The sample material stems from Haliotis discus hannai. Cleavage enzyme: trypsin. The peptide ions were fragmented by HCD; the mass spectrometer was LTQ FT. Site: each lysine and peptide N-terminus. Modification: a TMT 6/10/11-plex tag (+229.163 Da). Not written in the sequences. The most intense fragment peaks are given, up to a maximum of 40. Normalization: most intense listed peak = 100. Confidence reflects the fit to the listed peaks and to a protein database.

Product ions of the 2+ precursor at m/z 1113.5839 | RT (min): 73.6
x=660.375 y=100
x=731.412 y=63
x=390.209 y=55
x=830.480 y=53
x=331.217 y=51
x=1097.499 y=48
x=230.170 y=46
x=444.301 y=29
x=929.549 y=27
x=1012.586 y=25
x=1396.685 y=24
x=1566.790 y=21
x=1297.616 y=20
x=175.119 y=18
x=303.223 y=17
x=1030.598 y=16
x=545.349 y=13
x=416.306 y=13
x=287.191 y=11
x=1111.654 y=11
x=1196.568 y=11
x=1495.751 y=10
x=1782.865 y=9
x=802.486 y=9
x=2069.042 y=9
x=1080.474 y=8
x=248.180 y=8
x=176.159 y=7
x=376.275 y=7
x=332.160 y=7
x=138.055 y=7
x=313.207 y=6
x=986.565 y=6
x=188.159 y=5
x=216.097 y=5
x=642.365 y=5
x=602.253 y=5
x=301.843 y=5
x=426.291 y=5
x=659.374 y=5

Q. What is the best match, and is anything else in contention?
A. TITDAVVTVPAYFNDSQR (99%)

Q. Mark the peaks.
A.
ion	m/z
y1	175.119
int SQ	216.097
cleaved tag	230.170
a1	303.223
b1	331.217
int PAY	332.160
y3	390.209
a2	416.306
b2-H2O	426.291
b2	444.301
b3	545.349
y5-NH3	602.253
b4-H2O	642.365
b4	660.375
b5	731.412
a6	802.486
b6	830.480
b7	929.549
b8-H2O	1012.586
b8	1030.598
y9-NH3	1080.474
y9	1097.499
b9-H2O	1111.654
y10	1196.568
y11	1297.616
y12	1396.685
y13	1495.751
y14	1566.790
y16	1782.865

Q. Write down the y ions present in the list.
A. y1, y3, y9, y10, y11, y12, y13, y14 and y16.

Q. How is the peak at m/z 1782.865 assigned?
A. The ion y16 accounts for m/z 1782.865: the last 16 residues (TDAVVTVPAYFNDSQR), charge 1+.